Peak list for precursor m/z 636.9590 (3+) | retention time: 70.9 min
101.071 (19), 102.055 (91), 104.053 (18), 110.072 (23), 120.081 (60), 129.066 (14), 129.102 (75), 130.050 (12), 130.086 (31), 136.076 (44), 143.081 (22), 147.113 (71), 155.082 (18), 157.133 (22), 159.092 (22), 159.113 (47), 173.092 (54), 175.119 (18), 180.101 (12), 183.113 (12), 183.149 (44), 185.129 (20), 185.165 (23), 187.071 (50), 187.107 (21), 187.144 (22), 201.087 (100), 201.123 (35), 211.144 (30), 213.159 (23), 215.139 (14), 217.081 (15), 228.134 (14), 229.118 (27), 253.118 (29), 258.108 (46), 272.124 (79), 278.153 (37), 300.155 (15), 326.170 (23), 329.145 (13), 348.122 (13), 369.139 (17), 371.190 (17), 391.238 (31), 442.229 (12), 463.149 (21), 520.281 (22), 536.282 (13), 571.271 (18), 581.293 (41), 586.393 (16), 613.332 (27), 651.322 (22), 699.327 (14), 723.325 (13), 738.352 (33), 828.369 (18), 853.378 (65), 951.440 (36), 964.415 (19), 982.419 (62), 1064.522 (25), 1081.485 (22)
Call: AEALGEAGEVEDSMELMK (99%)
Chemical formula: C78H129N19O32S2
Matched intensity: 52%
Backbone bonds with an ion: 14 of 17
Source protein: Putative RNA-binding protein Alsin2 (Alsin2, Q9VVI1)
Protein positions: 145-162
Protein's organism: Drosophila melanogaster
Measured neutral mass: 1907.855 Da
Stretches of unproven order: A1-E2, L4-G5, A7-G8
Peak annotations:
| m/z | ion |
|---|---|
| 102.055 | Imm-E |
| 104.053 | Imm-M |
| 129.102 | y1-18 |
| 130.086 | y1-17 |
| 147.113 | y1 |
| 173.092 | a2 |
| 201.087 | b2 |
| 258.108 | int. GEA |
| 272.124 | b3 |
| 278.153 | y2 |
| 300.155 | int. LGE |
| 348.122 | int. SME |
| 371.190 | int. EALG |
| 391.238 | y3 |
| 442.229 | b5 |
| 463.149 | int. EDSM |
| 520.281 | y4 |
| 571.271 | b6 |
| 651.322 | y5 |
| 699.327 | b8 |
| 738.352 | y6 |
| 828.369 | b9 |
| 853.378 | y7 |
| 964.415 | y8-18 |
| 982.419 | y8 |
| 1081.485 | y9 |

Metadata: Organism(s): Drosophila melanogaster. The peptides come from proteins digested with trypsin. Mass spectrometer: Q Exactive. Fragmentation method: HCD.